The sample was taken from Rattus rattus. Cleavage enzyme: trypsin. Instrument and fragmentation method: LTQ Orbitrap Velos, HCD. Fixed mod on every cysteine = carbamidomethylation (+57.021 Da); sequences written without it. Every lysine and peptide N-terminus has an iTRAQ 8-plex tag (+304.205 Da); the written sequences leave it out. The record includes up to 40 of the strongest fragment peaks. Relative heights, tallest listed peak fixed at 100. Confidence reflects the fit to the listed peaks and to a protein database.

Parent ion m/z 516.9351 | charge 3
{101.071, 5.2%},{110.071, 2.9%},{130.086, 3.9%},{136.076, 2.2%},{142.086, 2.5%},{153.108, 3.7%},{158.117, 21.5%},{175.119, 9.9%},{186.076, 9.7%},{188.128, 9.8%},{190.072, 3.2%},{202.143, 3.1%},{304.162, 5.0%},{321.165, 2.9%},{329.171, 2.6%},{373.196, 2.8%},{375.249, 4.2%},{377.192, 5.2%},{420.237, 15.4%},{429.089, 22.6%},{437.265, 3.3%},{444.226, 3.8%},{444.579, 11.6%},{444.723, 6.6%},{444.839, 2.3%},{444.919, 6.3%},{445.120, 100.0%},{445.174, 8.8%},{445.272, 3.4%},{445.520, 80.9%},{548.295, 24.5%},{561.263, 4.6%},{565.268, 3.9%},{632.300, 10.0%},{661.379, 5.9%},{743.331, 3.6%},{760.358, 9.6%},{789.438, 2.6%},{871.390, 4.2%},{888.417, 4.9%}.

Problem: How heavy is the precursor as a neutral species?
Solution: 1547.783 Da, obtained as 3 × (m/z − 1.00728).

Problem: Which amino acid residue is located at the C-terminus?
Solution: It is arginine (R).

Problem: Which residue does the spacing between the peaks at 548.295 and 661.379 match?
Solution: The step is 113.084; leucine or isoleucine (L/I) has residue mass 113.084 and matches it.

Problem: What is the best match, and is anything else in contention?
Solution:
#1 DQLQQAQEER - 0.99

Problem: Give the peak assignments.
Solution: b2 548.295 | b1 420.237 | y5 632.300 | y1 175.119 | y6 760.358 | b3 661.379 | y9³⁺ 377.192 | Imm-Q 101.071 | y2 304.162 | y7 888.417 | y4 561.263 | y7-NH3 871.390 | y6-NH3 743.331 | b4 789.438